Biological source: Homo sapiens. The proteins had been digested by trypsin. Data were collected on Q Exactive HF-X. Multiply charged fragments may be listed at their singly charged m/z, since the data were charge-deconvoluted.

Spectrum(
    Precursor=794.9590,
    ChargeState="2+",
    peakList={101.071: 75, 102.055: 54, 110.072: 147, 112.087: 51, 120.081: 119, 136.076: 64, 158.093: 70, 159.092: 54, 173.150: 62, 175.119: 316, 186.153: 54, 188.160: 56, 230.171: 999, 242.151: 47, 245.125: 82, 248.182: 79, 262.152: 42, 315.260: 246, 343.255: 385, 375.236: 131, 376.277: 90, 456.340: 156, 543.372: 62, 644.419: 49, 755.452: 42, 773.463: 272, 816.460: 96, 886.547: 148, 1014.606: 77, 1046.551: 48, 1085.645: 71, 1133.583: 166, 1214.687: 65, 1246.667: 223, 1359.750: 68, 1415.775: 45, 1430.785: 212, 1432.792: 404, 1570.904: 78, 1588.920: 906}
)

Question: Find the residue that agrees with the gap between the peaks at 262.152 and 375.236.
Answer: The gap equals 113.084 and corresponds to leucine or isoleucine (L/I), which has a residue mass of 113.084.

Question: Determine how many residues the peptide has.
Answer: Residue count: 12.

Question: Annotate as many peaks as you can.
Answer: [(230.171, "whole tag"), (1588.920, "p"), (343.255, "b1"), (175.119, "y1"), (773.463, "b5"), (315.260, "a1"), (1246.667, "y11"), (1133.583, "y10"), (456.340, "b2"), (886.547, "b6"), (375.236, "y3"), (816.460, "y7"), (245.125, "y2-NH3"), (1014.606, "b7"), (101.071, "imm(Q)"), (1085.645, "b8"), (158.093, "y1-NH3"), (1214.687, "b9"), (543.372, "b3"), (102.055, "imm(E)"), (112.087, "imm(R-NH3)"), (644.419, "b4"), (1046.551, "y9"), (242.151, "internal-LQ"), (262.152, "y2"), (755.452, "b5-H2O")]

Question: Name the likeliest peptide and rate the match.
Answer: [TMT6plex]-LLSTELQAELSR
Match probability: 0.99
Could also be: none

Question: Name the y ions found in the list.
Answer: y1, y2, y3, y7, y9, y10 and y11.